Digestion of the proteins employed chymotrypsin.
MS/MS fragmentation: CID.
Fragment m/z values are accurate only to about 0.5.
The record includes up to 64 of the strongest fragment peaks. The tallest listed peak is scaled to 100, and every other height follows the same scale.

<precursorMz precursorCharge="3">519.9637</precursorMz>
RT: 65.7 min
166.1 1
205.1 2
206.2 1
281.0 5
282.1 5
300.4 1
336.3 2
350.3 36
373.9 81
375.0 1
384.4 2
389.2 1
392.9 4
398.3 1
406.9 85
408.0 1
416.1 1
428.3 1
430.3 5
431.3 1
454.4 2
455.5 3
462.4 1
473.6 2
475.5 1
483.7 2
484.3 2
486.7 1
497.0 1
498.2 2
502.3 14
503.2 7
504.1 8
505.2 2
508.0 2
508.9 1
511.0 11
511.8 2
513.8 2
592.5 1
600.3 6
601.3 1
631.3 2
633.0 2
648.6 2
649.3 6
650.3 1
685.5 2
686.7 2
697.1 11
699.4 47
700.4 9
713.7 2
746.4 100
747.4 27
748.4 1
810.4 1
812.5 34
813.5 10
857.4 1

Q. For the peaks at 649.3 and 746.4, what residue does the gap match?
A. The difference is 97.1, which corresponds to proline (P), residue mass 97.1.

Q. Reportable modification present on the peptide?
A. The answer is no.

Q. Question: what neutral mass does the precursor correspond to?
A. 1556.869 Da. Working: subtract the proton mass 1.00728 from the m/z, then multiply by 3.

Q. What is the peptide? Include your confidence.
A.
  RTEVNVLPGAKVQF (near certain)

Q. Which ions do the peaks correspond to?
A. b6^2+ = 350.3, y7^2+ = 373.9, b7^2+ = 406.9, y8^2+ = 430.3, b8^2+ = 455.5, b5 = 600.3, b5 isotope = 601.3, y6 = 649.3, y6 isotope = 650.3, b13^2+ = 697.1, b6 = 699.4, b6 isotope = 700.4, y7 = 746.4, y7 isotope = 747.4, b7 = 812.5, b7 isotope = 813.5

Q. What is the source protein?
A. Inter-alpha-trypsin inhibitor heavy chain H2 (ITIH2, P19823), residues 166 to 179.